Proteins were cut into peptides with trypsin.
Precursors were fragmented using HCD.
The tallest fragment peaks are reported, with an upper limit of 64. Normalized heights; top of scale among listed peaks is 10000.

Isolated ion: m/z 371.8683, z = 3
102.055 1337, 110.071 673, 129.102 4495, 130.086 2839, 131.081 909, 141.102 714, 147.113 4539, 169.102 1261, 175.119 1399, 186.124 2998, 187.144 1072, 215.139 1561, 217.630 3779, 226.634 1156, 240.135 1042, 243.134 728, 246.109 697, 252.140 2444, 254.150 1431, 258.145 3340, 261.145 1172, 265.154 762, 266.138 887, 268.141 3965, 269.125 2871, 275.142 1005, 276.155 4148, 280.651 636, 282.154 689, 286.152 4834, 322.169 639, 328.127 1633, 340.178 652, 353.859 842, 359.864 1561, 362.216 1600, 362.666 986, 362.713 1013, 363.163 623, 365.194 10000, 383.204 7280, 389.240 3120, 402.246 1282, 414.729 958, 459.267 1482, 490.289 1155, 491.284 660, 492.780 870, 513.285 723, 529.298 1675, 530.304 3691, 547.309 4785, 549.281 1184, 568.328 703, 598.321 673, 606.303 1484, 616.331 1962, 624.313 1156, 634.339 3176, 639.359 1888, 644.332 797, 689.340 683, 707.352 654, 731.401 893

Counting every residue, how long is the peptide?
Length: 10 residues.

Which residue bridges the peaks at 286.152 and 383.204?
The spacing comes out at 97.052. That corresponds to proline (P), residue mass 97.053.

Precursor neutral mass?
The m/z less the proton mass (1.00728), all multiplied by 3, is 1112.583 Da.

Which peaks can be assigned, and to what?
147.113 y1
276.155 y2
389.240 y3
490.289 y4
547.309 y5
634.339 y6
731.401 y7
414.729 y8^2
492.780 y9^2
286.152 b2
383.204 b3
624.313 b6
129.102 y1-H2O
130.086 y1-NH3
258.145 y2-H2O
529.298 y5-H2O
265.154 y5-H2O^2
616.331 y6-H2O
268.141 b2-H2O
269.125 b2-NH3
365.194 b3-H2O
549.281 b5-H2O
275.142 b5-H2O^2
606.303 b6-H2O
707.352 b7-H2O
102.055 a1
187.144 int. TL-CO
215.139 int. TL
243.134 int. LE
246.109 int. SGT

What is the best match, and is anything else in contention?
ERPPSGTLEK - 99%

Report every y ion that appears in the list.
y1, y2, y3, y4, y5, y6, y7, y8 and y9.

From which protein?
Glypican-1 (GPC1, P35052), residues 368 to 377.

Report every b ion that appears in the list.
b2, b3 and b6.

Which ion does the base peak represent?
That's b3-H2O at m/z 365.194, in other words the first 3 residues (ERP), charge 1+ after loss of water.